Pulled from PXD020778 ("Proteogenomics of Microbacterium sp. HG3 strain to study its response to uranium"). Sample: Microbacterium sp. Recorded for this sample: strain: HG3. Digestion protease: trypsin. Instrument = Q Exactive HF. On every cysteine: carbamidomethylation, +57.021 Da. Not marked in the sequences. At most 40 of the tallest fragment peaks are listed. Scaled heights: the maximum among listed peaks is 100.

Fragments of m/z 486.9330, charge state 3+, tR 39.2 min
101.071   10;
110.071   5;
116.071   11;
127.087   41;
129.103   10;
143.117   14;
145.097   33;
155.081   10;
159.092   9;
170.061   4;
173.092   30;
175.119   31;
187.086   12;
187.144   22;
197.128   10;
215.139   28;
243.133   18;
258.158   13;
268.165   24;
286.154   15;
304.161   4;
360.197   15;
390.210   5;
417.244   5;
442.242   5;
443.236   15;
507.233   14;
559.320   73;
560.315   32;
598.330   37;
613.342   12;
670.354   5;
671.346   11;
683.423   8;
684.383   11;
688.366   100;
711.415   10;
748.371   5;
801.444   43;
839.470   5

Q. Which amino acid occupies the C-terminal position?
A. Arginine, written R.

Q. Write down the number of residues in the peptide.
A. 15 amino acid residues.

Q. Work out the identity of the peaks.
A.
175.119 → y1
360.197 → y4
507.233 → y5
748.371 → y8
442.242 → b4
598.330 → b6
711.415 → b7
839.470 → b9
286.154 → y3-NH3
443.236 → y5-CH4SO
613.342 → y7-CH4SO
683.423 → a7

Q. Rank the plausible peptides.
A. {"RGEVVGIAGLM(ox)GAGR": "99%"}

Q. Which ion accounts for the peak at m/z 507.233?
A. The ion at m/z 507.233 is y5, corresponding to the last 5 residues (MGAGR), charge 1+.

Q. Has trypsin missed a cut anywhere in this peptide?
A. Count: 1. Location: after R1.